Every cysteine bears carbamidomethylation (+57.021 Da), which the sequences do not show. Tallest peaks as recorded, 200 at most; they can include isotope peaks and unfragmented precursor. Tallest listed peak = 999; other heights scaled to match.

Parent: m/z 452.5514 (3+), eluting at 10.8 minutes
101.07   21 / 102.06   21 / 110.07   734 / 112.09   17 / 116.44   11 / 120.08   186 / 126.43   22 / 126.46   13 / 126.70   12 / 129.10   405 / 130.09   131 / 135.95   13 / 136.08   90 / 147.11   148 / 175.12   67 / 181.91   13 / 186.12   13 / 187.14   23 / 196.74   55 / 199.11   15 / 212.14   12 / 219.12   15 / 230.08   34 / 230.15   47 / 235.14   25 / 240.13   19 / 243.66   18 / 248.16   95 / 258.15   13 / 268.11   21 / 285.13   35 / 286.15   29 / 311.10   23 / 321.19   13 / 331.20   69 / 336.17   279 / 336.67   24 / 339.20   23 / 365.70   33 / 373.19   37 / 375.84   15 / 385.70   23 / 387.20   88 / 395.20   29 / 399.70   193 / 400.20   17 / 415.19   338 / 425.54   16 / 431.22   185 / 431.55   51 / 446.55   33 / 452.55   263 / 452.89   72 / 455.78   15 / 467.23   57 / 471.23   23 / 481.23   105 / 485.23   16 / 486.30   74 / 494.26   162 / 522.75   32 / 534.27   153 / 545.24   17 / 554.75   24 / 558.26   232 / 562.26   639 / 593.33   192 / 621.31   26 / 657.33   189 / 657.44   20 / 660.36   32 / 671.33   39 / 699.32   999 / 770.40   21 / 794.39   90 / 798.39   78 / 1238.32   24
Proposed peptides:
1. REEFHVYM[Oxidation]TK (confident)
Modified residues: oxidation on M8 | Matched intensity: 84% | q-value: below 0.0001 | From protein: Aspartate aminotransferase (SMACR_01203, A0A8S8ZXZ0) | Termini: one end was not made by the enzyme | Residues the ladder does not order: R1-E2
Peaks accounted for: y1 = 147.11, y2 = 248.16, y3 = 395.20, y4 = 558.26, y5 = 657.33, y6 = 794.39, y7++ = 471.23, b2 = 286.15, b3 = 415.19, b4 = 562.26, b5 = 699.32, b6 = 798.39, b6++ = 399.70, b7++ = 481.23, b8++ = 554.75, y1-H2O = 129.10, y1-NH3 = 130.09, y2-H2O = 230.15, y3-CH4SO = 331.20, y4-CH4SO = 494.26, y5-CH4SO = 593.33, b4-NH3 = 545.24, a3 = 387.20, a4 = 534.27, a5 = 671.33, a6 = 770.40, precursor-CH4SO+++ = 431.22, precursor-H2O+++ = 446.55, precursor+++ = 452.55, int(FH) = 285.13, int(YM[Oxidation]) = 311.10, int(HVY) = 400.20, immonium E = 102.06, immonium H = 110.07, immonium R-NH3 = 112.09, immonium F = 120.08, immonium Y = 136.08, precursor-CH4SO+++ 13C = 431.55, precursor+++ 13C = 452.89

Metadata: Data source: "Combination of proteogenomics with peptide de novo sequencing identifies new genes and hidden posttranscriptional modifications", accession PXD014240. organism=Sordaria macrospora. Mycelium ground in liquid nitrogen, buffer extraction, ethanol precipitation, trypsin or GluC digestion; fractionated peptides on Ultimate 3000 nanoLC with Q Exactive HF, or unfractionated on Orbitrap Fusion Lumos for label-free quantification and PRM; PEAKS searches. Conditions of this sample: strain: R19027 (wild type); genotype: wild type; genome: PRJNA391581; material: mycelium; time: 7 days; medium: BMM liquid medium; method: trypsin digestion, pH 8. The peptides result from digestion with trypsin.